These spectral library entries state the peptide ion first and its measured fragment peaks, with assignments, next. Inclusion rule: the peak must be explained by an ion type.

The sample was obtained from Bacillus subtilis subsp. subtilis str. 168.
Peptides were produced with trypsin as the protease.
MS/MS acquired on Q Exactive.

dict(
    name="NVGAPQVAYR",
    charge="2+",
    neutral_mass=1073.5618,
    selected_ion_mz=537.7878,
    ions=[(101.072, 6.22, "imm(Q)"), (129.067, 1.94, "internal-GA"), (136.075, 5.56, "imm(Y)"), (141.103, 18.82, "internal-AP-CO"), (169.097, 20.37, "internal-AP"), (175.120, 13.65, "y1"), (186.124, 100.00, "a2"), (197.092, 5.02, "b2-NH3"), (200.141, 3.89, "internal-QV-CO"), (214.119, 46.44, "b2"), (226.118, 9.93, "internal-PQ"), (228.135, 3.54, "internal-QV"), (254.114, 5.68, "b3-NH3"), (271.140, 25.02, "b3"), (325.189, 5.25, "internal-PQV"), (338.183, 2.15, "y2"), (367.205, 2.76, "y6²⁺"), (409.217, 4.81, "y3"), (508.285, 8.79, "y4"), (636.340, 2.94, "y5"), (648.348, 4.46, "b7-H2O"), (733.402, 61.23, "y6"), (804.438, 5.18, "y7"), (861.461, 99.66, "y8")]
)
Est. probability: 99%